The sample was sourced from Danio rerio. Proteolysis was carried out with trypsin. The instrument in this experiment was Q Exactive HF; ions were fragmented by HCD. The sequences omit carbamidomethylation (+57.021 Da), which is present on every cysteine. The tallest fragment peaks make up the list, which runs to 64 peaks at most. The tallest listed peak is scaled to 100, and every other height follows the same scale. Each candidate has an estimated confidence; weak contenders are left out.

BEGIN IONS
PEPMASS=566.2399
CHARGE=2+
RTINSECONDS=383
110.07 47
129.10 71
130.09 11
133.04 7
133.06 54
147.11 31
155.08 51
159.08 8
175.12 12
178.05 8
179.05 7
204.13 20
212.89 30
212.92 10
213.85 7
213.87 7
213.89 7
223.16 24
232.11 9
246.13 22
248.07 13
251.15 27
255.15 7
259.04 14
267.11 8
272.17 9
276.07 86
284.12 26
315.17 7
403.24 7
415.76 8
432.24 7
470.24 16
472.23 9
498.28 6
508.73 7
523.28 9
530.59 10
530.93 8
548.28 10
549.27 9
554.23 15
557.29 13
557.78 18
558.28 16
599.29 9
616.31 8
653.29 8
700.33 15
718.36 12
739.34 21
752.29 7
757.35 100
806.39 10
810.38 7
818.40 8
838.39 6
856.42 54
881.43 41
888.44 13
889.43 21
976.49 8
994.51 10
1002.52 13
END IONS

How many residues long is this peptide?
10 residues in total.

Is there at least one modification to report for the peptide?
Nope.

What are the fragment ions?
110.07 → imm H
129.10 → y1-H2O
130.09 → y1-NH3
133.04 → imm C(cam)
147.11 → y1
204.13 → y2
248.07 → a2
276.07 → b2
315.17 → y3-H2O
470.24 → y4
508.73 → y9++
700.33 → y6
739.34 → y7-H2O
757.35 → y7
856.42 → y8

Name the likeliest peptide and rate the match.
1) DCVGTEHEGK | 0.99

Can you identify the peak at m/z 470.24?
m/z: 470.24 | Ion: y4 | Description: the last 4 residues (HEGK), charge 1+

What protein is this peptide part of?
Properdin isoform X1 (cfp, A0AC58G7C1), residues 338 to 347; it is shared, with other genes numbering 1.

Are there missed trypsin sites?
The peptide contains none.

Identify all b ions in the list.
b2.